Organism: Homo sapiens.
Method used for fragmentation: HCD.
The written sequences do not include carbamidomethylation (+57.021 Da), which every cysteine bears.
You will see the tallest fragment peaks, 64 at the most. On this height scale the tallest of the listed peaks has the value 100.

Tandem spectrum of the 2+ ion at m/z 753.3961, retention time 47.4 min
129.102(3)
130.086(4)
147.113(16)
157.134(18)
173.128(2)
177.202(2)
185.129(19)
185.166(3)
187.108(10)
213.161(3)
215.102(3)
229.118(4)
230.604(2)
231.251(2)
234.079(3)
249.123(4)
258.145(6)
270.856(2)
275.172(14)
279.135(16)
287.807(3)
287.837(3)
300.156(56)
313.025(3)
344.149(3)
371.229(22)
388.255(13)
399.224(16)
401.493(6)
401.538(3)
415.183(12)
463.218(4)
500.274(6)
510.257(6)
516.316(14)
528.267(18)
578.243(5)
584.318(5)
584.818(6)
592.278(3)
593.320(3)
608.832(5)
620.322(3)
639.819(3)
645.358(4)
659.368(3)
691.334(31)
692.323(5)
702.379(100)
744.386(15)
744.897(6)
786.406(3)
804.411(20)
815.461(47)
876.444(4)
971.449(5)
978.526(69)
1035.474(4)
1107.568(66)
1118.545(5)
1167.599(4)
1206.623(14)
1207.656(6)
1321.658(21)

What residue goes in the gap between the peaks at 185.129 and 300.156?
A residue mass of 115.027, that of aspartate (D), matches the observed gap of 115.027.

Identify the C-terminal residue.
K (lysine).

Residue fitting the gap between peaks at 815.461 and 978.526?
Gap: 163.065 | Match: tyrosine (Y) | Residue mass: 163.063

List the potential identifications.
ALDVEYLGEQIQK (prob. 99%)

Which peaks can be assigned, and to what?
y1: 147.113
y2: 275.172
y3: 388.255
y4: 516.316
y5: 645.358
y6: 702.379
y7: 815.461
y8: 978.526
y9: 1107.568
y10: 1206.623
y11: 1321.658
b2: 185.129
b3: 300.156
b4: 399.224
b5: 528.267
b6: 691.334
b7: 804.411
b10: 1118.545
y1-H2O: 129.102
y1-NH3: 130.086
y2-NH3: 258.145
y3-NH3: 371.229
b5-H2O: 510.257
b7-H2O: 786.406
a2: 157.134
a5: 500.274
precursor-H2O²⁺: 744.386
int. DV-CO: 187.108
int. DV: 215.102
int. LD: 229.118
int. EYLG: 463.218

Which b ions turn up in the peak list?
b2, b3, b4, b5, b6, b7 and b10.

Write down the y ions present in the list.
y1, y2, y3, y4, y5, y6, y7, y8, y9, y10 and y11.